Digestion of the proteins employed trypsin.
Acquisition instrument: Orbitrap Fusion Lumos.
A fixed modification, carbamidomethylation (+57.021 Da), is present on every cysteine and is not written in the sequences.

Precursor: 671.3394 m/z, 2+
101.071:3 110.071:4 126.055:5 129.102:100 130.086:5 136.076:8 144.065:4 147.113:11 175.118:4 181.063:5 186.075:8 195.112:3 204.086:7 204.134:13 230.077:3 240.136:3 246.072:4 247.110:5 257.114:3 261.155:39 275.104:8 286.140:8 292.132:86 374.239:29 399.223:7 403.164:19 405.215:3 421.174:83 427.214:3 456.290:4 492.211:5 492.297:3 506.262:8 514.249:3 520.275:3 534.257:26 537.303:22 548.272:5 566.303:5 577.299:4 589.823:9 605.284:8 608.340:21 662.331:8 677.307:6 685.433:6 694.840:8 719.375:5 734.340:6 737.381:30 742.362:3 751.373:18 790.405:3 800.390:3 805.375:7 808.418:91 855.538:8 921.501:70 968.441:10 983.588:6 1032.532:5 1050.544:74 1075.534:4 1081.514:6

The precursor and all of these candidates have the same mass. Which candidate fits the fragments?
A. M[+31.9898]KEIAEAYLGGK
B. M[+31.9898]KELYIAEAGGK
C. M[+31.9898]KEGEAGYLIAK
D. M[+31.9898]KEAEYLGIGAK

Candidate A. The counts of b and y ions that match are 18 for A, 11 for B, 6 for C and 8 for D.

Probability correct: 90%
Assigned peaks: [(129.10, "y1-H2O"), (130.09, "y1-NH3"), (136.08, "Y immonium"), (147.11, "y1"), (204.13, "y2"), (261.16, "y3"), (275.10, "b2-NH3"), (292.13, "b2"), (374.24, "y4"), (403.16, "b3-H2O"), (405.22, "internal AYLG"), (421.17, "b3"), (506.26, "a4"), (520.28, "y5-NH3"), (534.26, "b4"), (537.30, "y5"), (589.82, "y11(2+)"), (608.34, "y6"), (662.33, "prec-H2O(2+)"), (719.38, "y7-H2O"), (734.34, "b6"), (737.38, "y7"), (790.41, "y8-H2O"), (805.38, "b7"), (808.42, "y8"), (921.50, "y9"), (968.44, "b8"), (1032.53, "y10-H2O"), (1050.54, "y10"), (1081.51, "b9")]